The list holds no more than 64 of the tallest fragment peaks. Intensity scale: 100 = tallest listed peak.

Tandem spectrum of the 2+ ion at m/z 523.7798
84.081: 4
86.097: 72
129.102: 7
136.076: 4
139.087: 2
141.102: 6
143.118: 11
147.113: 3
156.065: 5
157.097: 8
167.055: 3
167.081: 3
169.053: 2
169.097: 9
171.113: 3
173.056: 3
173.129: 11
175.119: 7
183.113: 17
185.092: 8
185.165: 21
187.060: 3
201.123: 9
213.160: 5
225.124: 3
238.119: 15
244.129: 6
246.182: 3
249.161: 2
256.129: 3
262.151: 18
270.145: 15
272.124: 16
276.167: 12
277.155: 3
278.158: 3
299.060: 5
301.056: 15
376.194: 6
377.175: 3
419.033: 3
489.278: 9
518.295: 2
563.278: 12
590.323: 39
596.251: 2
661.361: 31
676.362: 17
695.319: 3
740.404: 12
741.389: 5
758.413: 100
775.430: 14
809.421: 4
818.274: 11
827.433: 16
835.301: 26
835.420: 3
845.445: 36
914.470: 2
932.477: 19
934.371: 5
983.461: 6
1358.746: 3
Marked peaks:
imm L/I 86.097
b2 173.056
y1 175.119
a3 244.129
b3 272.124
y2 276.167
y5 563.278
y6 676.362
y7 775.430
Assignment: DGVVLATDTR (near certain)
Modifications: none
Calculated monoisotopic mass: 1045.5404 Da
Error: +4.4 ppm
Matched intensity: 21%
Bonds covered: 6 of 9
Protein match: Proteasome subunit beta (psmB, A0A2K5ANL0)
Protein positions: 30-39
Taxon: Candidatus Nitrosocaldus

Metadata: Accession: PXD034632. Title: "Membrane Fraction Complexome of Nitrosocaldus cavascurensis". The sample comes from Candidatus Nitrosocaldus cavascurensis. The study investigates the subunit composition of the archaeal ammonia monooxygenase (AMO) complex using blue-native PAGE complexome profiling of membrane protein complexes. This dataset covers the thermophilic ammonia-oxidizing archaeon Nitrosocaldus cavascurensis, grown as a bioreactor batch culture; selected gel bands from one membrane preparation were analysed by mass spectrometry. Sample details: material: cell membrane fraction; medium: freshwater medium with 1 mM ammonium chloride and 1 mM pyruvate; setting: bioreactor batch culture at 68 °C, pH 7.0; extract: n-dodecyl-beta-D-maltoside solubilized membrane proteins, blue-native PAGE gel bands. Digestion enzyme: trypsin. The instrument was Q Exactive HF. Fragment peaks have been charge-reduced to 1+ wherever their charge could be determined.